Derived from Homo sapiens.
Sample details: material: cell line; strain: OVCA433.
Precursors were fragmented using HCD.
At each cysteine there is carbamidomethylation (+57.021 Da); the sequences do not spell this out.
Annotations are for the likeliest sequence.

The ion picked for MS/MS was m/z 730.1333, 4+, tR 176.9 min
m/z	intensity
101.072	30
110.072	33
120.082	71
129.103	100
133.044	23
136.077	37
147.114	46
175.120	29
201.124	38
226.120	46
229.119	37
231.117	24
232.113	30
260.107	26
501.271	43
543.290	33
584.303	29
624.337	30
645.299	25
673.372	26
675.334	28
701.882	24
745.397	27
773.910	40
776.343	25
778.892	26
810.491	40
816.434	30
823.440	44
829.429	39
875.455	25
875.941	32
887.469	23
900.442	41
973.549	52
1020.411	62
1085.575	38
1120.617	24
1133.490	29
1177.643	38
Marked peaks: 147.114 -> y1 +K, 810.491 -> y7, 973.549 -> y8 +Y, 1120.617 -> y9 +F, 1177.643 -> y10 +G, 673.372 -> y12²⁺ +PA, 701.882 -> y13²⁺ +G, 745.397 -> y14²⁺ +S, 773.910 -> y15²⁺ +G, 823.440 -> y16²⁺ +V, 675.334 -> b6, 900.442 -> b8 +PQ, 129.103 -> y1-H2O, 226.120 -> int(GPA), 101.072 -> imm(Q), 110.072 -> imm(H), 120.082 -> imm(F), 133.044 -> imm(C(cam)), 136.077 -> imm(Y)
Top candidate: STQEKTPQICVVGSGPAGFYTAQHLLK
How sure: 90%
Other possibilities: none
Modified residues: only the fixed ones; Elemental formula: C129H205N35O40S; Monoisotopic mass: 2916.4804 Da; Explained intensity: 53%; Bond coverage: 12 of 26; Protein's organism: Homo sapiens; Precursor neutral mass: 2916.504 Da